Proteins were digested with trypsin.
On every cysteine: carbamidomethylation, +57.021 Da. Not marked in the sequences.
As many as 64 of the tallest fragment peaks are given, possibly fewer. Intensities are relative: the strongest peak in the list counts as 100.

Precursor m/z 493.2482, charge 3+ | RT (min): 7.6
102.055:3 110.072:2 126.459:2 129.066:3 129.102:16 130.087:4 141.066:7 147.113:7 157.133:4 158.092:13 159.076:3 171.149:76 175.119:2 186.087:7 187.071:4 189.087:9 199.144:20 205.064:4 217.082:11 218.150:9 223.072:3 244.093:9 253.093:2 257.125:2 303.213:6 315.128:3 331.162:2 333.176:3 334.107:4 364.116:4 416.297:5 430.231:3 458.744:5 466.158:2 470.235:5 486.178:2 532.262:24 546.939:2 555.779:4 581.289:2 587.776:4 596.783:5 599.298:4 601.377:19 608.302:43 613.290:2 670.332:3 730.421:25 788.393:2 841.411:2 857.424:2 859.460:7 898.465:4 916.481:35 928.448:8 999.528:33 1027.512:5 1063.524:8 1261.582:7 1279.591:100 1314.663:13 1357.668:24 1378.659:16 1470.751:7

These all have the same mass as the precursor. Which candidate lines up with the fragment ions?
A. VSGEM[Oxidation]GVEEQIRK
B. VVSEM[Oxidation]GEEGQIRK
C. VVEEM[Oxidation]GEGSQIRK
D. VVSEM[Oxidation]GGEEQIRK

B: VVSEM[Oxidation]GEEGQIRK.

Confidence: secure
Identified fragments:
- imm(E), 102.06
- y1-H2O, 129.10
- y1-NH3, 130.09
- y1, 147.11
- internal-GQ-CO, 158.09
- internal-GE-CO, 159.08
- a2, 171.15
- internal-GQ, 186.09
- internal-GE, 187.07
- internal-SE-CO, 189.09
- b2, 199.14
- internal-M[Oxidation]G, 205.06
- internal-SE, 217.08
- y2, 303.21
- internal-EGQ, 315.13
- internal-EM[Oxidation]G, 334.11
- internal-SEM[Oxidation], 364.12
- y3, 416.30
- y7++, 430.23
- y8++, 458.74
- y9++, 532.26
- y10-H2O++, 587.78
- y10++, 596.78
- y5, 601.38
- y6, 730.42
- y7, 859.46
- y8-H2O, 898.47
- y8, 916.48
- y9, 1063.52
- y11-H2O, 1261.58
- y11, 1279.59
- y12-CH4SO, 1314.66
- y12, 1378.66